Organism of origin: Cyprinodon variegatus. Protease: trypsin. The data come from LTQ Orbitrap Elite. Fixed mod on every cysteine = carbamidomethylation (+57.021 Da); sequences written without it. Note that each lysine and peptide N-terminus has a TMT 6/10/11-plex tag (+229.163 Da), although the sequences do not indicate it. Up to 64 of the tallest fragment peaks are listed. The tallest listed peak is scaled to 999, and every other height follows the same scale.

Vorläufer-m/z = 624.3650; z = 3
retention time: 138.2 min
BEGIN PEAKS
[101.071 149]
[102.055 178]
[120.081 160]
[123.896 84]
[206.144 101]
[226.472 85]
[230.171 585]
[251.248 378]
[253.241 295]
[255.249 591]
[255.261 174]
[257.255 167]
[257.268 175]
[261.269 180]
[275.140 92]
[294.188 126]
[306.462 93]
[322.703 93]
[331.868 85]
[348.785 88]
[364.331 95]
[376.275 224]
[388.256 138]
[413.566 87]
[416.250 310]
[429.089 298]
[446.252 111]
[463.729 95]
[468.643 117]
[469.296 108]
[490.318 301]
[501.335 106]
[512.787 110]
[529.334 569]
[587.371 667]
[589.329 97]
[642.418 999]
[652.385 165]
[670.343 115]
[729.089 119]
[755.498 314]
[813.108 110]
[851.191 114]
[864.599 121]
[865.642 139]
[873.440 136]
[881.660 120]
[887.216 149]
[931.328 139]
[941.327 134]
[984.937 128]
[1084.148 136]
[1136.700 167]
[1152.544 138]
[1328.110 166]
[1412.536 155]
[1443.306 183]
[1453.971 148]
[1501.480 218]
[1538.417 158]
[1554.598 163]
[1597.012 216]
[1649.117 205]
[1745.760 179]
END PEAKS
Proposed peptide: WLLLQSGEQPNK
Conf.: 99%
Runners-up: none
Modified residues: only the fixed ones
Chemical formula: C80[13C]8H141N19[15N]2O23
Precursor mass error: +0.7 ppm
Share of listed intensity explained: 37%
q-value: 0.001
Taxon: Cyprinodon variegatus
Neutral mass: 1870.073 Da
Assigned peaks: y1 = 376.28, y2 = 490.32, y3 = 587.37, y3 2+ = 294.19, b1 = 416.25, b2 = 529.33, b3 = 642.42, b4 = 755.50, a1 = 388.26, a2 = 501.34, imm Q = 101.07, imm E = 102.06, intact tag = 230.17